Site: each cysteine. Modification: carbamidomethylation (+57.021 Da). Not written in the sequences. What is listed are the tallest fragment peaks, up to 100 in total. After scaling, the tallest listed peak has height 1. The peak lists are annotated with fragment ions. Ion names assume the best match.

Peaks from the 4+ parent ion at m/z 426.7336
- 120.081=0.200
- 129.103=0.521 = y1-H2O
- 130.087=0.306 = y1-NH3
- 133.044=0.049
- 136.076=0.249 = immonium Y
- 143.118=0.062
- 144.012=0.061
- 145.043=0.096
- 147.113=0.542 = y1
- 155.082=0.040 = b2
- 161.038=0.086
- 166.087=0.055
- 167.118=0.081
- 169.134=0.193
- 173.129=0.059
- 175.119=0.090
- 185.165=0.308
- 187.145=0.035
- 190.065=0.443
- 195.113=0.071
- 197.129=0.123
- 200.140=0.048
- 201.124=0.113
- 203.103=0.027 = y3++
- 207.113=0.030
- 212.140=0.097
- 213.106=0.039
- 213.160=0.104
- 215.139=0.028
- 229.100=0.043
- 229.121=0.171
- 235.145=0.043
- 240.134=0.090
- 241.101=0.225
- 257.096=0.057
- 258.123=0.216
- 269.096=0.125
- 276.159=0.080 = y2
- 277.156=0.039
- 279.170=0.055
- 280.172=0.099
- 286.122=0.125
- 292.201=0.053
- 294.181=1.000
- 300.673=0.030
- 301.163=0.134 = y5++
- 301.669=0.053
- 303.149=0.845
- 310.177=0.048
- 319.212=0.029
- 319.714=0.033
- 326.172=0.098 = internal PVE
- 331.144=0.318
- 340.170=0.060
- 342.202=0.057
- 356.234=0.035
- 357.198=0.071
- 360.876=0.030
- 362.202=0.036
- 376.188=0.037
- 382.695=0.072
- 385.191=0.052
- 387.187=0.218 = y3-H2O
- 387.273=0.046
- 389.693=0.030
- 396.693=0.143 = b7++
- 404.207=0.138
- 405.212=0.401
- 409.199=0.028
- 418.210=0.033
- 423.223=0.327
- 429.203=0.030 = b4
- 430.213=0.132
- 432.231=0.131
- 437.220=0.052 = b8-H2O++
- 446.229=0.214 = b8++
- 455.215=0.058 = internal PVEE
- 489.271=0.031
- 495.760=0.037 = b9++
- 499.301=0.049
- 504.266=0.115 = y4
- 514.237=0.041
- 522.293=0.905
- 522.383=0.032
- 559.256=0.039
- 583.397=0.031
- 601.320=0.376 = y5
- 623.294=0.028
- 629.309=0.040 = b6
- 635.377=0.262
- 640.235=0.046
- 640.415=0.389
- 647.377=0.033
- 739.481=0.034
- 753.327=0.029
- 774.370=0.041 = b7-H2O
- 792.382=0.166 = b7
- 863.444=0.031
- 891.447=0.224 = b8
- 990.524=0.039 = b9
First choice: GPHHLSYVVLPVEEK
Conf.: very strong, 99%
Mods: none
Precursor mass error: +0.6 ppm
Cleavages seen: 11 of 14
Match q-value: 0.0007
Residues the ladder does not order: G1-P2, L5-S6

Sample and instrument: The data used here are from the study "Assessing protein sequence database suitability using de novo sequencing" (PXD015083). Experimental condition: organism: Leucoraja erinacea (little skate); material: ampullae of Lorenzini hydrogel; extract: tryptic digest, MCX solid phase extraction. Protease for the digest: trypsin. MS2 fragmentation method: HCD.